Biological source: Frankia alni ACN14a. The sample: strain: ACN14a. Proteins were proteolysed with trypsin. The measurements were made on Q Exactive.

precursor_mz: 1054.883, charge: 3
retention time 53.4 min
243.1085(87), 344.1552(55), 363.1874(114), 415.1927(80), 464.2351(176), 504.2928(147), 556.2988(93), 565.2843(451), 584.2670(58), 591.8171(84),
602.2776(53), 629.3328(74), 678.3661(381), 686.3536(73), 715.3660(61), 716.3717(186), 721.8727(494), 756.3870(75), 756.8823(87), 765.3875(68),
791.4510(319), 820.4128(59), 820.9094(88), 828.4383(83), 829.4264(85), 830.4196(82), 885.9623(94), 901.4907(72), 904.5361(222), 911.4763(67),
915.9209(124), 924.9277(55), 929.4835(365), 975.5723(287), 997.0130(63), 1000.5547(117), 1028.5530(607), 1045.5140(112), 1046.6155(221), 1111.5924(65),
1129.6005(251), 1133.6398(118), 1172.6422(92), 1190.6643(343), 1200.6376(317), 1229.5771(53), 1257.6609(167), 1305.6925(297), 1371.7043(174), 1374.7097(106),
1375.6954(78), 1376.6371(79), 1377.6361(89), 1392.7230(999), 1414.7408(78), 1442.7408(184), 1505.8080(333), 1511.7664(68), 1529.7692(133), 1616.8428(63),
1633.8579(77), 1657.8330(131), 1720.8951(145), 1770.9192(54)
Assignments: y3 at 363.1874, y4 at 464.2351, y5 at 565.2843, y6 at 678.3661, y7 at 791.4510, y8 at 904.5361, y9 at 975.5723, y10 at 1046.6155, y11 at 1133.6398, y12 at 1190.6643, y13 at 1305.6925, y14 at 1392.7230, y15 at 1505.8080, y16 at 1633.8579, y17 at 1720.8951, b4 at 504.2928, b6 at 716.3717, b8 at 830.4196, b9 at 929.4835, b10 at 1028.5530, b11 at 1129.6005, b12 at 1200.6376, b13 at 1257.6609, b13^2 at 629.3328, b14 at 1371.7043, b14^2 at 686.3536, b15 at 1442.7408, b15^2 at 721.8727, b16 at 1529.7692, b16^2 at 765.3875, b17 at 1657.8330, b17^2 at 829.4264, b18 at 1770.9192, b18^2 at 885.9623, y12-H2O at 1172.6422, y14-H2O at 1374.7097, y14-NH3 at 1375.6954, y16-NH3 at 1616.8428, b9-H2O at 911.4763, b11-H2O at 1111.5924, b11-H2O^2 at 556.2988, b12-H2O^2 at 591.8171, b16-H2O at 1511.7664, b16-H2O^2 at 756.3870, b16-NH3^2 at 756.8823, b17-H2O^2 at 820.4128, b17-NH3^2 at 820.9094, a9 at 901.4907, a10 at 1000.5547, a15 at 1414.7408, internal AGN at 243.1085, internal TAGN at 344.1552
Suggested sequence: TVFRPDGGVVTAGNASQISDGSAALLLTTSEK - very strong, 99%
PTMs: none; Intensity explained: 91%; Backbone bonds with an ion: 24 of 31; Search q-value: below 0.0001; From protein: 3-ketoacyl-CoA thiolase (Thiolase I, acetyl-CoA transferase), in complex with FadB (fadA, Q0REJ4); Location: 209-240; Neutral mass: 3161.627 Da; Residues whose order the peaks leave open: T1-R4, P5-D6, S30-K32